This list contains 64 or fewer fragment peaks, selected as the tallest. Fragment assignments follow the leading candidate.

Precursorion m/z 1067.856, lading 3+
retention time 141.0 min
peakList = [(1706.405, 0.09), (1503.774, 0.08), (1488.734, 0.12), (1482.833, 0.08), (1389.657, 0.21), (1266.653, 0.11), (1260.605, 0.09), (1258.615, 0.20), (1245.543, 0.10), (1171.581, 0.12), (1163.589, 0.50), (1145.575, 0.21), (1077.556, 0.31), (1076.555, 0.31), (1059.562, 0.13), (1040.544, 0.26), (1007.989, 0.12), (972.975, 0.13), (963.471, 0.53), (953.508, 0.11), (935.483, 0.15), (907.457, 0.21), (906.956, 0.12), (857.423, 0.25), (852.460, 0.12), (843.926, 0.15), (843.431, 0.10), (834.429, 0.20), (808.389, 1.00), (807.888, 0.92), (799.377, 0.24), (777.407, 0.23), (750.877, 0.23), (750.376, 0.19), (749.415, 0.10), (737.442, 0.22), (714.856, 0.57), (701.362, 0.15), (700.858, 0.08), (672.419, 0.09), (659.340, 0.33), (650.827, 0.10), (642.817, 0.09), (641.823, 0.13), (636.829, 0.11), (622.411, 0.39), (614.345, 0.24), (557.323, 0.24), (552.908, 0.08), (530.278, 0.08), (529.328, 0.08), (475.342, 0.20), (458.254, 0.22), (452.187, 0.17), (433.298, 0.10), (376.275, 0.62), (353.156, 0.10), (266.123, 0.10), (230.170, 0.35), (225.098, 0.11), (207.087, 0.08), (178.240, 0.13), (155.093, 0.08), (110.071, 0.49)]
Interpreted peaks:
  376.275 y1 +K[TMT6plex]
  475.342 y2 +V
  622.411 y3 +F
  737.442 y4 +D
  852.460 y5 +D
  953.508 y6 +T
  1040.544 y7 +S
  1171.581 y8 +M
  1258.615 y9 +S
  1389.657 y10 +M
  1488.734 y11 +V
  458.254 b3 +[TMT6plex]-GGN
  557.323 b4 +V
  614.345 b5 +G
  777.407 b6 +Y
  834.429 b7 +G
  963.471 b8 +E
  1076.555 b9 +L
  1163.589 b10 +S
  650.827 b11++ +H
  714.856 b12++ +Q
  750.376 b13++ +A
  807.888 b14++ +D
  857.423 b15++ +V
  906.956 b16++ +V
  1145.575 b10-H2O
  641.823 b11-H2O++
  799.377 b14-NH3++
  529.328 a4
  749.415 a6
  935.483 a8
  207.087 internal-SH-H2O
  225.098 internal-SH
  266.123 internal-HQ
  353.156 internal-SHQ
  452.187 internal-HQAD
  110.071 H immonium
  230.170 tag ion
  750.877 b13++ isotope
  808.389 b14++ isotope
  907.457 b16++ isotope
  1077.556 b9 isotope
Likeliest peptide: [TMT6plex]-GGNVGYGELSHQADVVMSMSTDDFVK[TMT6plex], medium
Measured neutral mass: 3200.546 Da

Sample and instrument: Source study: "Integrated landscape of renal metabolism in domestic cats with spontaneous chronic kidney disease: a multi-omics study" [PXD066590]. The sample was obtained from Felis catus. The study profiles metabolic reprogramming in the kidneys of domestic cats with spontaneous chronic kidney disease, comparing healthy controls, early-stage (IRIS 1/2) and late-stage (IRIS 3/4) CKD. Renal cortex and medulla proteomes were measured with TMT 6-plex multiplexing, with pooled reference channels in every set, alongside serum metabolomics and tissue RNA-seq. Protease used: trypsin. MS instrument: Orbitrap Fusion Lumos.